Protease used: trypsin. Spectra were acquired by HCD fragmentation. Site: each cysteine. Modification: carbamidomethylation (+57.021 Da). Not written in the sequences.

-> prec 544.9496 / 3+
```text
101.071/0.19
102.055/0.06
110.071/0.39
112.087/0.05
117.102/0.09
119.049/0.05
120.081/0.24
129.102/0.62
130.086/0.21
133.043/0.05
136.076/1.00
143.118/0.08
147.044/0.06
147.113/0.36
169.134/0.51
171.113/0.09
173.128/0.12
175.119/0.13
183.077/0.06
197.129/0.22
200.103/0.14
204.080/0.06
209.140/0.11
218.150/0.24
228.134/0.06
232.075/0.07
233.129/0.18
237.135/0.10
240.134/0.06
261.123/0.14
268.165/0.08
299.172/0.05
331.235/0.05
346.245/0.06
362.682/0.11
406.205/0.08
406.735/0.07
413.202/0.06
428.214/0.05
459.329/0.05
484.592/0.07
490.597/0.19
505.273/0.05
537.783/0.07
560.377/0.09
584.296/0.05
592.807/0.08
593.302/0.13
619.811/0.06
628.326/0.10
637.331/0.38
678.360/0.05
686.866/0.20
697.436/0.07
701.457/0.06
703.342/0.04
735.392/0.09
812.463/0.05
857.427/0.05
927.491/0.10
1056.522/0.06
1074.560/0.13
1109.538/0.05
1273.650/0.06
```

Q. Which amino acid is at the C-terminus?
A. The residue is lysine (K).

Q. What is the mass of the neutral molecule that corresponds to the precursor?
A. Evaluating 3 × (m/z − 1.00728) gives 1631.827 Da.

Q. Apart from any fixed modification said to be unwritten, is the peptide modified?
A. No, there is none to report.

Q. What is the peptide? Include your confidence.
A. YPVAQFDDHTLKAK (very strong)

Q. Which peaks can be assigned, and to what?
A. 101.071 (immonium Q), 110.071 (immonium H), 120.081 (immonium F), 129.102 (y1-H2O+), 130.086 (y1-NH3+), 136.076 (immonium Y), 143.118 (int(VA-CO)), 147.113 (y1+), 169.134 (int(PV-CO)), 171.113 (int(VA)), 197.129 (int(PV)), 200.103 (int(AQ)), 218.150 (y2+), 233.129 (a2+), 261.123 (b2+), 268.165 (int(PVA)), 299.172 (int(VAQ)), 346.245 (y3+), 406.735 (y7++), 459.329 (y4+), 490.597 (y13+++), 537.783 (y9++), 560.377 (y5+), 592.807 (y10-H2O++), 593.302 (y10-NH3++), 628.326 (y11-H2O++), 637.331 (y11++), 686.866 (y12++), 697.436 (y6+), 735.392 (y13++), 812.463 (y7+), 927.491 (y8+), 1074.560 (y9+), 1273.650 (y11+)